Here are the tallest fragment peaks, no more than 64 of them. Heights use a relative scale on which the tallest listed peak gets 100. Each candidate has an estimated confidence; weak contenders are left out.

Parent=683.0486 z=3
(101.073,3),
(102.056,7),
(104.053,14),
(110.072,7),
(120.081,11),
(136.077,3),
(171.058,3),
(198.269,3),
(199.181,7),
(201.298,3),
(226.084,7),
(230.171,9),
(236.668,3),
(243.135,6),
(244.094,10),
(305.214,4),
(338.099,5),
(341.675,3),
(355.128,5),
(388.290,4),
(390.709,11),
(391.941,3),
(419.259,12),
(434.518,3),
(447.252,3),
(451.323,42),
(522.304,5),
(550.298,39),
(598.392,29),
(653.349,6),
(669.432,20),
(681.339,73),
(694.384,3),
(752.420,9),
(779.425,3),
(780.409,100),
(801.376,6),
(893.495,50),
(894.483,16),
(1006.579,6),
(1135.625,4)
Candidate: (+304.21)-NMMVLIENEAFK(+304.21) (confidence 99%)
Mods: a TMTpro tag on the N-terminus and a TMTpro tag on K12
Explained intensity: 81%
Bonds covered: 10 of 11
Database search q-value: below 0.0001
Protein match: Ankyrin repeat- and BTB/POZ domain-containing protein 3 (Abtb3, Q6GQW0)
Protein positions: 1058-1069
Measured neutral mass: 2046.124 Da
Residues the ladder does not order: N8-E9
Fragment ions:
(101.073,3) ?,
(102.056,7) Imm-E,
(104.053,14) Imm-M,
(110.072,7) ?,
(120.081,11) Imm-F,
(136.077,3) ?,
(171.058,3) ?,
(198.269,3) ?,
(199.181,7) ?,
(201.298,3) ?,
(226.084,7) int. EN-H2O,
(230.171,9) ?,
(236.668,3) ?,
(243.135,6) int. IE,
(244.094,10) int. EN,
(305.214,4) whole tag,
(338.099,5) ?,
(341.675,3) ?,
(355.128,5) ?,
(388.290,4) ?,
(390.709,11) ?,
(391.941,3) ?,
(419.259,12) b1,
(434.518,3) ?,
(447.252,3) ?,
(451.323,42) y1,
(522.304,5) a2,
(550.298,39) b2,
(598.392,29) y2,
(653.349,6) a3,
(669.432,20) y3,
(681.339,73) b3,
(694.384,3) ?,
(752.420,9) a4,
(779.425,3) ?,
(780.409,100) b4,
(801.376,6) ?,
(893.495,50) b5,
(894.483,16) ?,
(1006.579,6) b6,
(1135.625,4) b7

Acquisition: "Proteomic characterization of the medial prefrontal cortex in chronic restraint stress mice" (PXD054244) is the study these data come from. The origin of the sample is Mus musculus. Digest: trypsin. Instrument of acquisition: Orbitrap Fusion Lumos.